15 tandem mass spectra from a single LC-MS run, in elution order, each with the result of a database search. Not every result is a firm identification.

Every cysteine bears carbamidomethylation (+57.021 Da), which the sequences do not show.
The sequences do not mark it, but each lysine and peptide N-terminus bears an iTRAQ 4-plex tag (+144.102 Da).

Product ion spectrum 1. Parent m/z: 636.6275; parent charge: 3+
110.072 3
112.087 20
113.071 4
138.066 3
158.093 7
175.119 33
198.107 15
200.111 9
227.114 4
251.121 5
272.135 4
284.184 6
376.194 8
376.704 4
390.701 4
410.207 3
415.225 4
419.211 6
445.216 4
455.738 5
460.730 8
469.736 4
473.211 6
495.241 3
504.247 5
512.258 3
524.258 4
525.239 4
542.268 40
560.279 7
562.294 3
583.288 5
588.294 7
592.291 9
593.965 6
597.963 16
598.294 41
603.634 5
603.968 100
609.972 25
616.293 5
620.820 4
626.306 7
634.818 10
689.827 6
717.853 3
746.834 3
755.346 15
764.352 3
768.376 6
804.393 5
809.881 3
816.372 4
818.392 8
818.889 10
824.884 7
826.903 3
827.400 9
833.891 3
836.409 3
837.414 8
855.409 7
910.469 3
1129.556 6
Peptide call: RMFGGSGTSSRPS(ph)SNR
Chance of being right: 0.80
Lower-ranked matches: RMFGGSGTS(ph)SRPSSNR (prob. 0.10)
The site of the modification is ambiguous.
Matched peaks, assuming the first: y1 +R = 175.119; y3 +SN = 376.194; b6 2+ = 390.701; b7 +G = 837.414; b7 2+ = 419.211; b8 2+ +T = 469.736; b11 2+ +SSR = 634.818; y1-NH3 = 158.093; y2-NH3 = 272.135; y4-H3PO4 = 445.216; y5-H3PO4 = 542.268; y13-H3PO4 2+ = 616.293; y14-H3PO4 2+ = 689.827; y15-H3PO4 2+ = 755.346; b2-NH3 = 415.225; b3-NH3 = 562.294; b7-H2O 2+ = 410.207; b8-H2O 2+ = 460.730; b9-H2O 2+ = 504.247; b11-NH3 2+ = 626.306; b13-H3PO4 2+ = 717.853; b15-H3PO4 2+ = 818.392; prec-H3PO4 3+ = 603.968; immonium R-NH3 = 112.087; b15-H3PO4 2+ M+1 = 818.889

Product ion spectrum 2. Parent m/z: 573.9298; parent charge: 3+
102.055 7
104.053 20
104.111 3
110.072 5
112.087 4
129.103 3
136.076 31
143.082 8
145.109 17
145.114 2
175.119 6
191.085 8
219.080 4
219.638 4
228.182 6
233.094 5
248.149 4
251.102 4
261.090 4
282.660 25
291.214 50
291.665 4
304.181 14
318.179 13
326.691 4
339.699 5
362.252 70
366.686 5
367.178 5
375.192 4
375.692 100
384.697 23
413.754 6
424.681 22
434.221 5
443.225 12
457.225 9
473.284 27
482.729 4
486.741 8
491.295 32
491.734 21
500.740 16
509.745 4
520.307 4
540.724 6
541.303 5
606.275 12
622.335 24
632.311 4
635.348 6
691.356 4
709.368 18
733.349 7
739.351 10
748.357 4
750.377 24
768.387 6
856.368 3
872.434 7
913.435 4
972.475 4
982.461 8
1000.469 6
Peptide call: HRGS(ph)ADYSMEAK
Chance of being right: 0.99
Formula: C63[13C]6H111N20[15N]2O25PS
Precursor mass error: -0.9 ppm
Backbone bonds with an ion: 8 of 11
Matched peaks: y1 +K = 291.214; y2 +A = 362.252; y3 +E = 491.295; y4 +M = 622.335; y5 +S = 709.368; y6 +Y = 872.434; b2 2+ +HR = 219.638; b3 2+ +G = 248.149; b6 2+ +S(ph)AD = 424.681; y3-H2O = 473.284; y5-H2O = 691.356; b4-H3PO4 2+ = 282.660; b5-H3PO4 = 635.348; b5-H3PO4 2+ = 318.179; b6-H3PO4 = 750.377; b6-H3PO4 2+ = 375.692; b7-H3PO4 = 913.435; b7-H3PO4 2+ = 457.225; b8-H3PO4 = 1000.469; b8-H3PO4 2+ = 500.740; b8-H2O 2+ = 540.724; int SM-CO = 191.085; int SM = 219.080; int ME-CO = 233.094; int YS = 251.102; int ME = 261.090; immonium E = 102.055; immonium M = 104.053; immonium H = 110.072; immonium R-NH3 = 112.087; immonium Y = 136.076; intact tag = 145.109

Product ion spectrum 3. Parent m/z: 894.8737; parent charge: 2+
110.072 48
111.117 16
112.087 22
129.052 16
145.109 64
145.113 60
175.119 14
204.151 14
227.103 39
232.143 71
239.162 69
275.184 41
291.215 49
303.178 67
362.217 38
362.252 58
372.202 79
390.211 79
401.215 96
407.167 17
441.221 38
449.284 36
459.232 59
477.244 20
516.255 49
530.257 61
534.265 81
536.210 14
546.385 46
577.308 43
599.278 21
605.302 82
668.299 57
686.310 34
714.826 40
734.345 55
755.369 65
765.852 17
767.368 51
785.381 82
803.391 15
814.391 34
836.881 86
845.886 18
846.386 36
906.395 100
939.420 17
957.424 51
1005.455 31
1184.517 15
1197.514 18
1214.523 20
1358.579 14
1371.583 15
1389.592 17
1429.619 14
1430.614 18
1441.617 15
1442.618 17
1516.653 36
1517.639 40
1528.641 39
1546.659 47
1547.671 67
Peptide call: SASSGAEGDVSS(ph)EREP
Chance of being right: 0.90
Lower-ranked matches: SASSGAEGDVS(ph)SEREP (prob. 0.05)
The site of the modification is ambiguous.
Formula: C64[13C]3H110N20[15N]O34P
Precursor mass error: -0.2 ppm
Backbone bonds with an ion: 11 of 15
Matched peaks, assuming the first: y3 +REP = 401.215; y4 +E = 530.257; b1 +S = 232.143; b2 +A = 303.178; b3 +S = 390.211; b4 +S = 477.244; b5 +G = 534.265; b6 +A = 605.302; b7 +E = 734.345; b9 +GD = 906.395; b10 +V = 1005.455; y2-H2O = 227.103; y5-H3PO4 = 599.278; y6-H3PO4 = 686.310; y7-H3PO4 = 785.381; y9-H3PO4 = 957.424; y12-H3PO4 = 1214.523; b3-H2O = 372.202; b4-H2O = 459.232; b5-H2O = 516.255; a2 = 275.184; a3 = 362.217; a6 = 577.308; prec-H3PO4 2+ = 845.886; immonium R-NH3 = 112.087; intact tag = 145.109; prec-H3PO4 2+ M+1 = 846.386

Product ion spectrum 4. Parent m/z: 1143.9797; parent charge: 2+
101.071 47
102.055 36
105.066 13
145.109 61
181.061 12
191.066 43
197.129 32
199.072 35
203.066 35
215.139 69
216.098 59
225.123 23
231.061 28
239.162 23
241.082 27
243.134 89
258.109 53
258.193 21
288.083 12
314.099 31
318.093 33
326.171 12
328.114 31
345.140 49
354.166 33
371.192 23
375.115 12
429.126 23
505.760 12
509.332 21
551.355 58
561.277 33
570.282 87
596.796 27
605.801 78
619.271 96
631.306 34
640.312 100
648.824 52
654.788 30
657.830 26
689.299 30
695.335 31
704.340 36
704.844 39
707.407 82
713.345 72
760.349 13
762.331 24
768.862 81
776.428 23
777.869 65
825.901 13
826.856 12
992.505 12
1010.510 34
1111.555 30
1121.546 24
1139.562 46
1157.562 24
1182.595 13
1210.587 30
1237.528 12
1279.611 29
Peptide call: IHRSSSS(ph)EEASQELESDDG
Chance of being right: 0.30
Lower-ranked matches: IHRSSS(ph)SEEASQELESDDG (prob. 0.25); IHRSS(ph)SSEEASQELESDDG (prob. 0.25); IHRS(ph)SSSEEASQELESDDG (prob. 0.10)
The site of the modification is ambiguous.
Matched peaks, assuming the first: y2 +DG = 191.066; b1 +I = 258.193; b3 +HR = 551.355; b9 = 1237.528; b9 2+ = 619.271; b10 2+ +A = 654.788; b12 2+ +SQ = 762.331; b13 2+ +E = 826.856; y3-H2O = 288.083; y4-H2O = 375.115; b5-H2O = 707.407; b8-H3PO4 = 1010.510; b9-H3PO4 = 1139.562; b9-H3PO4 2+ = 570.282; b10-H3PO4 = 1210.587; b10-H3PO4 2+ = 605.801; b11-H2O 2+ = 689.299; b12-H3PO4 2+ = 713.345; b13-H3PO4 2+ = 777.869; int SDD = 318.093; int SQE = 345.140; int QEL = 371.192; immonium Q = 101.071; immonium E = 102.055; intact tag = 145.109

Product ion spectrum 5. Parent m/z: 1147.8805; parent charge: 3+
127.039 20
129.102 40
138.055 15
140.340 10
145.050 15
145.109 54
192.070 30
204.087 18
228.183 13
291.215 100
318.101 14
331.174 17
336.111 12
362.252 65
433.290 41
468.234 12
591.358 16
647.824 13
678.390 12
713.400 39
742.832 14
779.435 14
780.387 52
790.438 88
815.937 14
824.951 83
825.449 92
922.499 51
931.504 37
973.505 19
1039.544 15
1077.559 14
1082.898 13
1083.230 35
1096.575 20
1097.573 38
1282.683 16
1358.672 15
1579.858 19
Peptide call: ADHRSS(ph)PNVANQPPS(ph)PGGKGPYTSGTAAK
Chance of being right: 0.80
Lower-ranked matches: ADHRS(ph)SPNVANQPPS(ph)PGGKGPYTSGTAAK (prob. 0.15)
The site of the modification is ambiguous.
Matched peaks, assuming the first: y1 +K = 291.215; y2 +A = 362.252; y3 +A = 433.290; y5 +GT = 591.358; y6 +S = 678.390; y7 +T = 779.435; y9 +PY = 1039.544; y10 +G = 1096.575; y12 2+ +GK = 713.400; y14 +PG = 1579.858; y14 2+ = 790.438; b2 +AD = 331.174; b3 +H = 468.234; y15-H3PO4 2+ = 824.951; b6-H3PO4 = 780.387; intact tag = 145.109; y15-H3PO4 2+ M+1 = 825.449

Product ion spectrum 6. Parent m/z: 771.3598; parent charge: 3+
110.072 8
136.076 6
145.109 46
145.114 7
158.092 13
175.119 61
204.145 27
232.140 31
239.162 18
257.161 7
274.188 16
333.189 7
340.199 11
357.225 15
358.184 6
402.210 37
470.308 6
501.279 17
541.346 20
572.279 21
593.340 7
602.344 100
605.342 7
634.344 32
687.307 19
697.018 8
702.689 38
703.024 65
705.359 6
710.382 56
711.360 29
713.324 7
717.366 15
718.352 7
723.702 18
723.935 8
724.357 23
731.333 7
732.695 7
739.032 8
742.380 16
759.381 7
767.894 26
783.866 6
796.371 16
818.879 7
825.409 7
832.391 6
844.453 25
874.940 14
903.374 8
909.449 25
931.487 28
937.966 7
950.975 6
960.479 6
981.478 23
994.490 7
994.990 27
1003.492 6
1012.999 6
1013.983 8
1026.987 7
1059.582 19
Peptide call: STS(ph)VDDTDKSSSEAIM(ox)VR
Chance of being right: 0.98
Formula: C84[13C]6H155N24[15N]2O40PS
Precursor mass error: +3.5 ppm
Backbone bonds with an ion: 7 of 17
Matched peaks: y1 +R = 175.119; y2 +V = 274.188; y5 +AIM(ox) = 605.342; y10 2+ = 634.344; y12 2+ +TD = 742.380; b1 +S = 232.140; b2 +T = 333.189; y1-NH3 = 158.092; y2-NH3 = 257.161; y3-CH4SO = 357.225; y4-CH4SO = 470.308; y5-CH4SO = 541.346; y6-NH3 = 717.366; y8-CH4SO = 844.453; y9-CH4SO = 931.487; y10-CH4SO 2+ = 602.344; y12-CH4SO 2+ = 710.382; b3-H3PO4 = 402.210; b4-H3PO4 = 501.279; b6-H3PO4 = 731.333; a1 = 204.145; intact tag = 145.109

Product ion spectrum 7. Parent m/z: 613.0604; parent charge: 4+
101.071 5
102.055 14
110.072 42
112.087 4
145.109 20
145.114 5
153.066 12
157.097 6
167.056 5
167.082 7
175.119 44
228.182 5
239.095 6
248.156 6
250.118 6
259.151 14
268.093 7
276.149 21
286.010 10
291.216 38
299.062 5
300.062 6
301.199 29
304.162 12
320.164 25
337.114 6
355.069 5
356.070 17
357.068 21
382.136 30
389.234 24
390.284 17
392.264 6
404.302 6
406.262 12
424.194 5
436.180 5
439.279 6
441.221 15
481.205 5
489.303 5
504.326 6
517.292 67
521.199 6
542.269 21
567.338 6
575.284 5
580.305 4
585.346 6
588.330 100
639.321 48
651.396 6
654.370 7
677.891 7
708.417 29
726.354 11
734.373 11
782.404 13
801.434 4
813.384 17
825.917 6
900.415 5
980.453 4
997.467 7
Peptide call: MLQAISPKQS(ph)PSSSPTHER
Chance of being right: 0.85
Lower-ranked matches: MLQAIS(ph)PKQSPSSSPTHER (prob. 0.10)
The site of the modification is ambiguous.
Formula: C95[13C]6H170N29[15N]2O35PS
Precursor mass error: +2.0 ppm
Backbone bonds with an ion: 13 of 18
Matched peaks, assuming the first: y1 +R = 175.119; y2 +E = 304.162; y3 +H = 441.221; y4 +T = 542.269; y5 +P = 639.321; y5 2+ = 320.164; y6 +S = 726.354; y7 +S = 813.384; y8 +S = 900.415; y9 +P = 997.467; b1 +M = 276.149; b2 +L = 389.234; b3 +Q = 517.292; b4 +A = 588.330; y3-NH3 = 424.194; y13-H3PO4 2+ = 782.404; y14-H3PO4 2+ = 825.917; b10-H3PO4 2+ = 677.891; a1 = 248.156; a3 = 489.303; int SPKQ = 585.346; immonium Q = 101.071; immonium E = 102.055; immonium H = 110.072; immonium R-NH3 = 112.087; intact tag = 145.109

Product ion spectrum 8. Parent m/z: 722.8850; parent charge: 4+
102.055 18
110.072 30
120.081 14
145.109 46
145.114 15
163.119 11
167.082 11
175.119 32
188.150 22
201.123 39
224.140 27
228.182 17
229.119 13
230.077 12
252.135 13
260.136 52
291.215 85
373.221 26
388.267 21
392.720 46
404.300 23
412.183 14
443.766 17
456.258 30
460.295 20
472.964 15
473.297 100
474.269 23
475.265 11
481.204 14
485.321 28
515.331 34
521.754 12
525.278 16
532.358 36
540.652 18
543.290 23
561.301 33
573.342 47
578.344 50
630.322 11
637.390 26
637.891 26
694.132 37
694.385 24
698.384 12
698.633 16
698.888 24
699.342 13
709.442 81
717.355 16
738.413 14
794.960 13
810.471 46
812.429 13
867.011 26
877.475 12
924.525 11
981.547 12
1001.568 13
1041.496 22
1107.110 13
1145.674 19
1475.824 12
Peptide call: NLTSSS(ph)LNDISDKPEKDQLK
Chance of being right: 0.75
Lower-ranked matches: NLTSS(ph)SLNDISDKPEKDQLK (prob. 0.15)
The site of the modification is ambiguous.
Matched peaks, assuming the first: y1 +K = 291.215; y2 +L = 404.300; y3 +Q = 532.358; y5 2+ +KD = 460.295; y7 +PE = 1145.674; y7 2+ = 573.342; y8 2+ +K = 709.442; y8 3+ = 473.297; y10 2+ +SD = 810.471; y10 3+ = 540.652; y11 2+ +I = 867.011; y11 3+ = 578.344; y12 2+ +D = 924.525; y13 2+ +N = 981.547; y3-NH3 = 515.331; b3-NH3 = 456.258; b4-NH3 = 543.290; b5-NH3 = 630.322; prec-H3PO4 4+ = 698.384; int IS = 201.123; int DI = 229.119; int ND = 230.077; int SDK = 475.265; immonium E = 102.055; intact tag = 145.109; prec-H3PO4 4+ M+1 = 698.633; prec-H3PO4 4+ M+2 = 698.888

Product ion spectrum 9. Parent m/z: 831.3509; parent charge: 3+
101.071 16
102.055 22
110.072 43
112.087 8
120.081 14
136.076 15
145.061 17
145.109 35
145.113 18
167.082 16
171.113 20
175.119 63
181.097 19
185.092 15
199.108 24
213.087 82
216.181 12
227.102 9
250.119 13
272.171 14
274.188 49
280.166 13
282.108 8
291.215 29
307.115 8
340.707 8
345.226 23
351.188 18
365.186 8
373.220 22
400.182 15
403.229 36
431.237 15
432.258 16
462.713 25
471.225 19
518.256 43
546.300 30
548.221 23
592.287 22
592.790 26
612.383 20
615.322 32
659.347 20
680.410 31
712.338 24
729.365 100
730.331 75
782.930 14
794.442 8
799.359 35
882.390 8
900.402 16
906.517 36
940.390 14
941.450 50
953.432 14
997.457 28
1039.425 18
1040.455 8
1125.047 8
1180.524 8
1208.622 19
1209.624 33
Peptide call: SLSNS(ph)NPDISGTPTS(ph)PDDEVR
Chance of being right: 0.98
Formula: C92[13C]3H156N27[15N]O46P2
Precursor mass error: +1.4 ppm
Backbone bonds with an ion: 10 of 20
Matched peaks: y1 +R = 175.119; y2 +V = 274.188; y3 +E = 403.229; y4 +D = 518.256; y6 +PD = 730.331; y9 2+ +PTS(ph) = 548.221; b2 +SL = 345.226; b3 +S = 432.258; b4 +N = 546.300; b8 = 1039.425; y7-H3PO4 = 799.359; y7-H3PO4 2+ = 400.182; y8-H3PO4 = 900.402; y9-H3PO4 = 997.457; b5-H3PO4 = 615.322; b6-H3PO4 = 729.365; b8-H3PO4 = 941.450; int SG = 145.061; int TP-CO = 171.113; int TP-H2O = 181.097; int PD-CO = 185.092; int TP = 199.108; int PD = 213.087; immonium E = 102.055; immonium R-NH3 = 112.087; intact tag = 145.109

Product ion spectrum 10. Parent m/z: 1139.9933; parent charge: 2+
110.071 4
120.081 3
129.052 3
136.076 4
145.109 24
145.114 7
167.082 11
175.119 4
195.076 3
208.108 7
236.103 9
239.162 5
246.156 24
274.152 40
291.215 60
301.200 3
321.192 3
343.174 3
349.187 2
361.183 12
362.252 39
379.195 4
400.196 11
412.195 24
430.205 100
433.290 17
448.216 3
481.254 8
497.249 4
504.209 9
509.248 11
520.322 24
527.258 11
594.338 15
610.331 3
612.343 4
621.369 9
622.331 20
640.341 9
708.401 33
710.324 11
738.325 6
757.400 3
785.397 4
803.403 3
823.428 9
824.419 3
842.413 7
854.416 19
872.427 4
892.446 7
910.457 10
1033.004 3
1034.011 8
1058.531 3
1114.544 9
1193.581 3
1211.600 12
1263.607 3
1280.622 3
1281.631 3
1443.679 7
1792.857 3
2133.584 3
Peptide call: ESS(ph)PLYS(ph)PGFSDSTSAAK
Chance of being right: 0.99
Formula: C87[13C]6H145N21[15N]2O39P2
Precursor mass error: +1.5 ppm
Backbone bonds with an ion: 13 of 17
Matched peaks: y1 +K = 291.215; y2 +A = 362.252; y3 +A = 433.290; y4 +S = 520.322; y5 +T = 621.369; y6 +S = 708.401; y7 +D = 823.428; y8 +S = 910.457; y10 +GF = 1114.544; y11 +P = 1211.600; b1 +E = 274.152; b2 +S = 361.183; b5 +S(ph)PL = 738.325; y8-H2O = 892.446; y11-H2O = 1193.581; y12-H3PO4 = 1280.622; y13-H3PO4 = 1443.679; b2-H2O = 343.174; b3-H3PO4 = 430.205; b4-H3PO4 = 527.258; b5-H3PO4 = 640.341; b6-H3PO4 = 803.403; a1 = 246.156; a5 = 710.324; int PGFSD = 504.209; immonium F = 120.081; immonium Y = 136.076; intact tag = 145.109; y12-H3PO4 M+1 = 1281.631

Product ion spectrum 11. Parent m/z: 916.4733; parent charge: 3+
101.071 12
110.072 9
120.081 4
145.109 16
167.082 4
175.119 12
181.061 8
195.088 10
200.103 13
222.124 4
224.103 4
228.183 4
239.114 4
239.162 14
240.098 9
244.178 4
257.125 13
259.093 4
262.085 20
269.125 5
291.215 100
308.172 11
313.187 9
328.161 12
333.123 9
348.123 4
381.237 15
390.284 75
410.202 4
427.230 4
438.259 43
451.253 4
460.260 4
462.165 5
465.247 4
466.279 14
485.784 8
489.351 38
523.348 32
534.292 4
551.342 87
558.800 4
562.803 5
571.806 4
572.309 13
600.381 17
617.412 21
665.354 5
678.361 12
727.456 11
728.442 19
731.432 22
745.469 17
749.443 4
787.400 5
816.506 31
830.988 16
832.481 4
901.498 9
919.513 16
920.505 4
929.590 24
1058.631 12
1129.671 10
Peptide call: VHGLPTTS(ph)PSGVNM(ox)AELAQQVVK
Chance of being right: 0.80
Lower-ranked matches: VHGLPTT(ph)SPSGVNM(ox)AELAQQVVK (prob. 0.15)
The site of the modification is ambiguous.
Matched peaks, assuming the first: y1 +K = 291.215; y2 +V = 390.284; y3 +V = 489.351; y4 +Q = 617.412; y5 +Q = 745.469; y6 +A = 816.506; y7 +L = 929.590; y8 +E = 1058.631; y9 +A = 1129.671; b1 +V = 244.178; b2 +H = 381.237; b3 +G = 438.259; b4 +L = 551.342; b6 +PT = 749.443; y4-NH3 = 600.381; y5-NH3 = 728.442; b6-H2O = 731.432; b7-H2O = 832.481; b8-H3PO4 = 919.513; b8-H3PO4 2+ = 460.260; a4 = 523.348; int HG = 195.088; int AQ = 200.103; int QQ = 257.125; int NM(ox) = 262.085; int HGL = 308.172; int LAQ = 313.187; int AQQ = 328.161; int NM(ox)A = 333.123; int M(ox)AE = 348.123; int AQQV = 427.230; int NM(ox)AE = 462.165; immonium Q = 101.071; immonium H = 110.072; intact tag = 145.109

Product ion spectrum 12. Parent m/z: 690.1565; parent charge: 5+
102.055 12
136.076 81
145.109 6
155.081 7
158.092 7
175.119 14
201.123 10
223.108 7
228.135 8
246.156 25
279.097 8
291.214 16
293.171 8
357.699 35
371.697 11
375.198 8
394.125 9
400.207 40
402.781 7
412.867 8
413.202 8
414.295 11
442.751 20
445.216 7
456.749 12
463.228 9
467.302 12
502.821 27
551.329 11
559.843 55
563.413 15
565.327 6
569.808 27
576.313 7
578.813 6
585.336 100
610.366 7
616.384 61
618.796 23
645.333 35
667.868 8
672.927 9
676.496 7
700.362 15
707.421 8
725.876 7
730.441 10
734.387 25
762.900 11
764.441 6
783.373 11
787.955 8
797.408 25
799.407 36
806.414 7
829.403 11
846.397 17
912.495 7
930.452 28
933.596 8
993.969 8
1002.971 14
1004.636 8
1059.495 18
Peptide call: LRPSRS(ph)AEDLTDGSYDDILNAEQLKK
Chance of being right: 0.50
Lower-ranked matches: LRPS(ph)RSAEDLTDGSYDDILNAEQLKK (prob. 0.45)
The site of the modification is ambiguous.
Matched peaks, assuming the first: y1 +K = 291.214; y2 +K = 563.413; y3 +L = 676.496; y4 2+ +Q = 402.781; y5 +E = 933.596; y5 2+ = 467.302; y6 +A = 1004.636; y6 2+ = 502.821; y7 2+ +N = 559.843; y8 2+ +L = 616.384; y9 2+ +I = 672.927; y10 2+ +D = 730.441; y11 2+ +D = 787.955; b2 +LR = 414.295; b9 2+ = 618.796; b9 3+ = 412.867; b12 2+ +LTD = 783.373; y7-NH3 2+ = 551.329; b9-H3PO4 2+ = 569.808; b12-H3PO4 2+ = 734.387; b13-H3PO4 2+ = 762.900; b14-H3PO4 2+ = 806.414; b14-H2O 2+ = 846.397; b17-H3PO4 2+ = 1002.971; int LN = 228.135; int YD = 279.097; int YDD = 394.125; immonium E = 102.055; immonium Y = 136.076; intact tag = 145.109; b9 3+ M+1 = 413.202

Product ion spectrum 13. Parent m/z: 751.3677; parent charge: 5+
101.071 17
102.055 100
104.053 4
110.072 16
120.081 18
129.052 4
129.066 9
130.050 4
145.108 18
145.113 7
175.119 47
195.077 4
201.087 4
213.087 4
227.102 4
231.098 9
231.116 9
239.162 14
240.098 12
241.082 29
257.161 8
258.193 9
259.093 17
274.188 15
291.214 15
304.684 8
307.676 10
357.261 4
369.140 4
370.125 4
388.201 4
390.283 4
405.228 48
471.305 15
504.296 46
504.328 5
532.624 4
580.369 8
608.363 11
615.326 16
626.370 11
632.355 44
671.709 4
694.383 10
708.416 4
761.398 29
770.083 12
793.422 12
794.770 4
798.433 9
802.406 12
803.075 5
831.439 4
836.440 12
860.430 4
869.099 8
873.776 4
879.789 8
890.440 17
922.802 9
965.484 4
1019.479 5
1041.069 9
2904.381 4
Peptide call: IVNHLEKESQEFLRS(ph)PEAEEEEEQVMVR
Chance of being right: 0.98
Formula: C152[13C]6H255N42[15N]2O57PS
Precursor mass error: +0.3 ppm
Backbone bonds with an ion: 16 of 27
Matched peaks: y1 +R = 175.119; y2 +V = 274.188; y3 +M = 405.228; y4 +V = 504.296; y5 +Q = 632.355; y6 +E = 761.398; y7 +E = 890.440; y8 +E = 1019.479; b1 +I = 258.193; b2 +V = 357.261; b3 +N = 471.305; b4 +H = 608.363; b4 2+ = 304.684; b8 2+ = 626.370; b11 2+ +SQE = 798.433; b11 3+ = 532.624; b17 3+ = 802.406; b19 3+ +AE = 869.099; y2-NH3 = 257.161; y3-NH3 = 388.201; y5-NH3 = 615.326; b15-H3PO4 2+ = 1041.069; a4 = 580.369; int EA = 201.087; int PE = 227.102; int EE-CO = 231.098; int VM = 231.116; int EE-H2O = 241.082; int EE = 259.093; immonium Q = 101.071; immonium E = 102.055; immonium M = 104.053; immonium H = 110.072; immonium F = 120.081; intact tag = 145.108

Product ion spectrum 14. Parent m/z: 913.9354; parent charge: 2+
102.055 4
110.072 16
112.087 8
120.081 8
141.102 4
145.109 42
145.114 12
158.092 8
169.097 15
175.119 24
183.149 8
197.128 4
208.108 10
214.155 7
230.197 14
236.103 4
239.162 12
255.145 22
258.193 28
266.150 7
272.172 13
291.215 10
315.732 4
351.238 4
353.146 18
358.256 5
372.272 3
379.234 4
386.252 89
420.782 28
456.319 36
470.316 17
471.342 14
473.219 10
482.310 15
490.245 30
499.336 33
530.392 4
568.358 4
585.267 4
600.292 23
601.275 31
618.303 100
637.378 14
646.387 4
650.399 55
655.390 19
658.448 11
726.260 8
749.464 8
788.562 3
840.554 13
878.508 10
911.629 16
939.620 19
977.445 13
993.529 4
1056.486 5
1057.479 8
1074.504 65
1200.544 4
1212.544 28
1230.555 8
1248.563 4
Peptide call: LQISS(ph)PPFDQPMSR
Chance of being right: 0.75
Lower-ranked matches: LQIS(ph)SPPFDQPMSR (prob. 0.20)
The site of the modification is ambiguous.
Matched peaks, assuming the first: y1 +R = 175.119; y4 +PMS = 490.245; y5 +Q = 618.303; y8 +PFD = 977.445; y9 +P = 1074.504; b1 +L = 258.193; b2 +Q = 386.252; b3 +I = 499.336; y1-NH3 = 158.092; y4-NH3 = 473.219; y5-H2O = 600.292; y5-NH3 = 601.275; y9-H2O = 1056.486; y9-NH3 = 1057.479; y11-H3PO4 = 1230.555; b3-NH3 = 482.310; b4-H2O = 568.358; b5-H3PO4 = 655.390; a1 = 230.197; a2 = 358.256; a3 = 471.342; int PPFDQ = 585.267; immonium R-NH3 = 112.087; immonium F = 120.081; intact tag = 145.109

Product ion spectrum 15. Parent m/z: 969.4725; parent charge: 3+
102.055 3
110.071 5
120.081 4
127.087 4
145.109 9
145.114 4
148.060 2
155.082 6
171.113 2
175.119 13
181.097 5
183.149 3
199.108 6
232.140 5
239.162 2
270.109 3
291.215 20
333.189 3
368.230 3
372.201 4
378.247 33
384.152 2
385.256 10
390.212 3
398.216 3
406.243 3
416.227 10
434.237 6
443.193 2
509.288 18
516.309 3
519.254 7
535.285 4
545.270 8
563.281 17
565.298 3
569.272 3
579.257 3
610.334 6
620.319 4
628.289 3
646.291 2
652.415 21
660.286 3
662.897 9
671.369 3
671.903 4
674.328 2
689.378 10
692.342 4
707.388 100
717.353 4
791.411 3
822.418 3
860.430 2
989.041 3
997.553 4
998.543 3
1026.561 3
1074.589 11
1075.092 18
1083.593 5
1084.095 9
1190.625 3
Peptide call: STTEPGPPGYSVS(ph)PPVPGRS(ph)PGLPIR
Chance of being right: 0.50
Lower-ranked matches: STTEPGPPGY(ph)SVSPPVPGRS(ph)PGLPIR (prob. 0.20); STTEPGPPGYS(ph)VSPPVPGRS(ph)PGLPIR (prob. 0.15)
The site of the modification is ambiguous.
Matched peaks, assuming the first: y1 +R = 175.119; y3 +PI = 385.256; y6 +PGL = 652.415; y10 2+ = 565.298; b1 +S = 232.140; b2 +T = 333.189; b3 +T = 434.237; b4 +E = 563.281; b6 +PG = 717.353; y3-NH3 = 368.230; y10-H3PO4 2+ = 516.309; y13-H3PO4 2+ = 662.897; b3-H2O = 416.227; b4-H2O = 545.270; a3 = 406.243; a4 = 535.285; int PGPPGY = 569.272; immonium E = 102.055; intact tag = 145.109

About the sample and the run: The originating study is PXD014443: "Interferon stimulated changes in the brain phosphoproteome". The origin of the sample is Mus musculus. Conditions of this sample: material: primary astrocytes; extract: singly phosphorylated peptides; fraction: 2. The protease here was trypsin. Mass spectrometer used: Q Exactive.